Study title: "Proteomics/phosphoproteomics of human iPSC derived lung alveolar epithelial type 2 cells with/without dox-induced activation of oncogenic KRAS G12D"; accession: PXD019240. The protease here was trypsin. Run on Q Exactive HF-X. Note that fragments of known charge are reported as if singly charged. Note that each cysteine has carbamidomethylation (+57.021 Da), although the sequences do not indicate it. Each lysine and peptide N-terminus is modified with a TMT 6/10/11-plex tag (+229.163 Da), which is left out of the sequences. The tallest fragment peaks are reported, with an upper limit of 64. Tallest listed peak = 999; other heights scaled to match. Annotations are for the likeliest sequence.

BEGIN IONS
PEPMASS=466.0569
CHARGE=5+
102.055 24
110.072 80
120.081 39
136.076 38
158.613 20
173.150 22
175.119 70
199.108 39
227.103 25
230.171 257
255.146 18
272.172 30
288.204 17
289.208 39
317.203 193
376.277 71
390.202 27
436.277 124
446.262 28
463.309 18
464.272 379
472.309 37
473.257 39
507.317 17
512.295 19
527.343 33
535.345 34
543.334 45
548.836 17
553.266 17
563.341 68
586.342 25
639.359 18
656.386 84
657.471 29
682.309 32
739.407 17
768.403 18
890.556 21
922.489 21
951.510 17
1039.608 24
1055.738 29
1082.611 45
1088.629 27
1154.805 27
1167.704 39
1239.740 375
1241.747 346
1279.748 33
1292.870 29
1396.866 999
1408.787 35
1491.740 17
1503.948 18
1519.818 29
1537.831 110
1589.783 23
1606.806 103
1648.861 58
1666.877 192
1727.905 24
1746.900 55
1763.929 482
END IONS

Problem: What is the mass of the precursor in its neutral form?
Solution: The m/z less the proton mass (1.00728), all multiplied by 5, is 2325.248 Da.

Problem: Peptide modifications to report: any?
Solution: No, none.

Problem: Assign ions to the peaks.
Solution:
m/z 175.119: y1
m/z 272.172: y2
m/z 527.343: y4
m/z 656.386: y5
m/z 922.489: y7
m/z 1279.748: y8
m/z 1408.787: y9
m/z 1537.831: y10
m/z 1666.877: y11
m/z 1763.929: y12
m/z 317.203: b1
m/z 464.272: b2
m/z 563.341: b3
m/z 255.146: y2-17
m/z 639.359: y5-17
m/z 768.403: y6-17
m/z 1519.818: y10-18
m/z 1648.861: y11-18
m/z 1746.900: y12-17
m/z 446.262: b2-18
m/z 289.208: a1
m/z 436.277: a2
m/z 535.345: a3
m/z 199.108: PE-28 internal
m/z 227.103: PE internal
m/z 102.055: E immonium
m/z 110.072: H immonium
m/z 120.081: F immonium
m/z 230.171: whole tag

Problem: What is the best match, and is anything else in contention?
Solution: SFVPEEEKHEERVPR
Confidence: 99%

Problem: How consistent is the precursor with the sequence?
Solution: With a calculated m/z of 466.0569, the error comes to -0.1 ppm.

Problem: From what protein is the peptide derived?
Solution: PHD finger protein 14 (PHF14, O94880), residues 835 to 849.

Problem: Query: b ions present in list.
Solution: b1, b2 and b3.